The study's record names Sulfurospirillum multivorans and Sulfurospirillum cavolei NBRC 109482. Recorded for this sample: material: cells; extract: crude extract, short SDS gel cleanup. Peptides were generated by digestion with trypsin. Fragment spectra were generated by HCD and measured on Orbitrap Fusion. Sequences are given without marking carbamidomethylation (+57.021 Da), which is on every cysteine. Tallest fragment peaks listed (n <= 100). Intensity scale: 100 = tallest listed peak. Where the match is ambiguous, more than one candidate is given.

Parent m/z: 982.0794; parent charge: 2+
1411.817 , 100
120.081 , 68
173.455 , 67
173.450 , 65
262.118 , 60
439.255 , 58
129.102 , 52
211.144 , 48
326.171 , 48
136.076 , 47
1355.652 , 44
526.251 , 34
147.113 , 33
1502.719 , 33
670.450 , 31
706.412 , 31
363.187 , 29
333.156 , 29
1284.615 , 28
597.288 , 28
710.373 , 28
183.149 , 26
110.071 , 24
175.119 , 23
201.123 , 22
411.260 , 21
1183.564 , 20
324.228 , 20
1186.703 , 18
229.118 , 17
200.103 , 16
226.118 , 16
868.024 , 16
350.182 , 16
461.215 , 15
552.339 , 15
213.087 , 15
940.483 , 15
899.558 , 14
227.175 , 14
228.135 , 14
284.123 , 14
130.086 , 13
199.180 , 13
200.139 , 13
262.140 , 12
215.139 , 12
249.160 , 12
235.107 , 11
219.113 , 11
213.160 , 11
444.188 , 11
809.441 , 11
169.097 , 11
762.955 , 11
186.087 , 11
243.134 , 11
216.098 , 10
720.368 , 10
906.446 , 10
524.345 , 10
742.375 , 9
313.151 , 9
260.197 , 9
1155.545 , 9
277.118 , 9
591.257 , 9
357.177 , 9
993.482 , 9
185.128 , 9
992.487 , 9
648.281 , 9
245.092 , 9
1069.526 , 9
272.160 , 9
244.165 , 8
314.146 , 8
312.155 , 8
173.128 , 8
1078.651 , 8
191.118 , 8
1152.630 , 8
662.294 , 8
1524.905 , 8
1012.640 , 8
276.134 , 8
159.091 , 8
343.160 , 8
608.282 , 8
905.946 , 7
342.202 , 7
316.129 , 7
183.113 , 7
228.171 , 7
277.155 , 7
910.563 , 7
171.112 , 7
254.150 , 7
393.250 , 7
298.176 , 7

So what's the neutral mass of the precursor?
Taking the proton mass 1.00728 off the m/z and then multiplying by 2 gives 1962.144 Da.

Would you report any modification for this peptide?
No modification to report.

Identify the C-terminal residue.
K (lysine).

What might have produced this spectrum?
DLPILPQSSITQPSILIK
Posterior probability: 0.99

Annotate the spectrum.
1411.817 → y13
439.255 → b4
129.102 → y1-H2O
326.171 → b3
147.113 → y1
670.450 → y6
706.412 → y13++
201.123 → a2
411.260 → a4
324.228 → internal LPI
1186.703 → y11
229.118 → b2
868.024 → y16++
552.339 → b5
899.558 → y8
130.086 → y1-NH3
762.955 → y14++
524.345 → a5
313.151 → internal PQS
260.197 → y2
1524.905 → y14
1012.640 → y9
298.176 → a3